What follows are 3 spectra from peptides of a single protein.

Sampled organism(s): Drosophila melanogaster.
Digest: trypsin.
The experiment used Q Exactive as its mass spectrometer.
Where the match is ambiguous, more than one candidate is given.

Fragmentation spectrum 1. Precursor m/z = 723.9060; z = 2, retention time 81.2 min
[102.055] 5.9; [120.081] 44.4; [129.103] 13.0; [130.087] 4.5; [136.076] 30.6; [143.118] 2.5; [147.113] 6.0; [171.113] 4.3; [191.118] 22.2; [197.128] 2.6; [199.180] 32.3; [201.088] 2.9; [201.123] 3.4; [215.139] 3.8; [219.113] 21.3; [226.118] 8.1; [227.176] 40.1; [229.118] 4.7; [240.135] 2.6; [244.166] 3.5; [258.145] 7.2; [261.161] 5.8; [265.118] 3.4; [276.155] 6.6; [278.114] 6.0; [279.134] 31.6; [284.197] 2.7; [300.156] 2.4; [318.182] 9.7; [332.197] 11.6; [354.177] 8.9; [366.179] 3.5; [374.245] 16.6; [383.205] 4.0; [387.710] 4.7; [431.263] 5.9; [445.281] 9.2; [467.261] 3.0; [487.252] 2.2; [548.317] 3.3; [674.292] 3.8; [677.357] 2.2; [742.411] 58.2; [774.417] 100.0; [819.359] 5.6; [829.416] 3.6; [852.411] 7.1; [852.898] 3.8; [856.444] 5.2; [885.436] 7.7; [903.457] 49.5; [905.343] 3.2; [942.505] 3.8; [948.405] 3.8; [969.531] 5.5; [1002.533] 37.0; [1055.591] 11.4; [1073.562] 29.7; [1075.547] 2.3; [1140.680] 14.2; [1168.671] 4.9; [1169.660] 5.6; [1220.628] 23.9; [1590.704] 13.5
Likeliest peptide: LLFAVEPERIPY
Probability correct: 0.99
Annotation:
  774.417 y6
  903.457 y7
  120.081 F immonium
  227.176 b2
  1002.533 y8
  199.180 a2
  279.134 y2
  136.076 Y immonium
  1073.562 y9
  1220.628 y10
  191.118 int(FA-CO)
  219.113 int(FA)
  374.245 b3
  1140.680 a10
  332.197 int(LFA)
  1055.591 b9
  318.182 int(FAV)
  445.281 b4
  885.436 y7-H2O
  431.263 int(LFAV)
  102.055 E immonium
  261.161 int(LF)
  1168.671 b10
  387.710 y6(2+)
  229.118 int(VE)
  171.113 int(AV)
  383.205 int(PER)
  201.123 int(VE-CO)
  548.317 y4
  143.118 int(AV-CO)
  300.156 int(AVE)
  677.357 y5

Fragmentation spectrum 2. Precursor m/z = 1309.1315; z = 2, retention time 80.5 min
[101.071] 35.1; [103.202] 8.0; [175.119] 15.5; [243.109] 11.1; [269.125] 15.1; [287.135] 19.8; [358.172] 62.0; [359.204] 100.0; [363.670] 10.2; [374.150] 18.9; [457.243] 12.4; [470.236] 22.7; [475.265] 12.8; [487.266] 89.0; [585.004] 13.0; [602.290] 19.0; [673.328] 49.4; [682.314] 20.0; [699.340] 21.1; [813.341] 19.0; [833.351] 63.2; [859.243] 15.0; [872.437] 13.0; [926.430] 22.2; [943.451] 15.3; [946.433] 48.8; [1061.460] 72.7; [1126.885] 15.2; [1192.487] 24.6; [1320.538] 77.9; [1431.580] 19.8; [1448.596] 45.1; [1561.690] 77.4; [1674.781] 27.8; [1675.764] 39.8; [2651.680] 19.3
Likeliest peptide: ASQAVNQMLLLQQMDIC[Carbamidomethyl]ADQPSR
Probability correct: 0.99
Annotation:
  359.204 y3
  487.266 y4
  1561.690 y13
  1061.460 y9
  833.351 y7
  358.172 b4
  673.328 y6
  946.433 y8
  101.071 Q immonium
  1674.781 y14
  1192.487 y10
  470.236 y4-NH3
  926.430 b9-NH3
  699.340 b7
  682.314 b7-NH3
  287.135 b3
  1431.580 y12-NH3
  602.290 y5
  813.341 b8-NH3
  374.150 int(NQM)
  175.119 y1
  943.451 b9
  269.125 b3-H2O
  457.243 b5
  243.109 int(NQ)

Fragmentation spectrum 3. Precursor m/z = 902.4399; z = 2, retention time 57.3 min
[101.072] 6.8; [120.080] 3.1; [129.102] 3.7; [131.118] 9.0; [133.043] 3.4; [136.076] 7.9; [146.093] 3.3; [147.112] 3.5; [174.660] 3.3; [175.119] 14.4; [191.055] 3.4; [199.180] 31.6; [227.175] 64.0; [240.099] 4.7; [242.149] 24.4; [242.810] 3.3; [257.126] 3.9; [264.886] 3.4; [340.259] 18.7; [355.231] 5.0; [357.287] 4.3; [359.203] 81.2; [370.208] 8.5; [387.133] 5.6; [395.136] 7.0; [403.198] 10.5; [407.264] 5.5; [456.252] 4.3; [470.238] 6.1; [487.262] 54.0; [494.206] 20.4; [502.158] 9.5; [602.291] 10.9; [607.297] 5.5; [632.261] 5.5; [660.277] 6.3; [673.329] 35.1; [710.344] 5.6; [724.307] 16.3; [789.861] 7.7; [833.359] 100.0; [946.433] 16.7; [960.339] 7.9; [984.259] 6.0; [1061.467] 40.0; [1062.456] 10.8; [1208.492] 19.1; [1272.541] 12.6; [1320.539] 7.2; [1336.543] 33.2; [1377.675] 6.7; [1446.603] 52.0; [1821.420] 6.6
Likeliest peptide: LLLQQM[Oxidation]DIC[Carbamidomethyl]ADQPSR
Probability correct: 0.99
Annotation:
  833.359 y7
  359.203 y3
  227.175 b2
  487.262 y4
  1446.603 y12-H2O
  1061.467 y9
  673.329 y6
  1336.543 y11
  199.180 a2
  242.149 int(LQ)
  1208.492 y10
  340.259 b3
  946.433 y8
  724.307 y12-NH3(2+)
  175.119 y1
  602.291 y5
  370.208 int(LQQ)
  101.072 Q immonium
  660.277 y11-NH3(2+)
  470.238 y4-NH3
  355.231 int(LLQ)
  257.126 int(QQ)
  133.043 C(cam) immonium

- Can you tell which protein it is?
  Cytosol aminopeptidase (S-Lap1, Q9VSM6).

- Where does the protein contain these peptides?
  ASQAVNQMLLLQQMDICADQPSR (32-54), LLLQQMDICADQPSR (40-54), LLFAVEPERIPY (107-118).

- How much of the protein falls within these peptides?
  6% of the protein: 35 of 555 residues.